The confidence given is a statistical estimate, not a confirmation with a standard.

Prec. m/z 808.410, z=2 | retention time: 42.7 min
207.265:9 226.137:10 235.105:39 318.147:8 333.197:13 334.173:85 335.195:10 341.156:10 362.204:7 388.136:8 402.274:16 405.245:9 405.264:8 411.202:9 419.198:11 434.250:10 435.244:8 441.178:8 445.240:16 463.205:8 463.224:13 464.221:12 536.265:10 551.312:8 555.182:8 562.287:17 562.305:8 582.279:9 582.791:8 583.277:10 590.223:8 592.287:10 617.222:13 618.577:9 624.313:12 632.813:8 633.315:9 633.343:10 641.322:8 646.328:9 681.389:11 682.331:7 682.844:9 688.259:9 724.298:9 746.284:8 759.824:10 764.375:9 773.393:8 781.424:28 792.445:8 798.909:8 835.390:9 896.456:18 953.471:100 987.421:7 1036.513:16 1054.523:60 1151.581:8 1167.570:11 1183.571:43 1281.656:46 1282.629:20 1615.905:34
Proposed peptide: AYVVQ(deam)TGDTMFAIAK
Reliability: very high
Theoretical neutral mass: 1614.7963 Da
Intensity explained: 51%
Protein match: Cell division protein DipM (dipM, A0A0H3C9Q9)
Location: 172-186
Species: Caulobacter vibrioides
Measured neutral mass: 1614.805 Da
Ions assigned:
y4: 402.274
y7: 781.424
y8: 896.456
y9: 953.471
y10: 1054.523
y11: 1183.571
y11(2+): 592.287
y12: 1282.629
b2: 235.105
b3: 334.173
b5: 562.287
b8: 835.390
y10-H2O: 1036.513
y11-H2O(2+): 583.277
y12-H2O(2+): 632.813
y12-NH3(2+): 633.315
y13-NH3(2+): 682.844
y14-NH3(2+): 764.375
YVV internal: 362.204

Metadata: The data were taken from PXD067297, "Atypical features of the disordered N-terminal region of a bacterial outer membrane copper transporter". Sample from Caulobacter vibrioides NA1000. Sample conditions: strain: NA1000; medium: PYE. The protease used was trypsin. Tandem mass spectra were obtained on timsTOF Pro.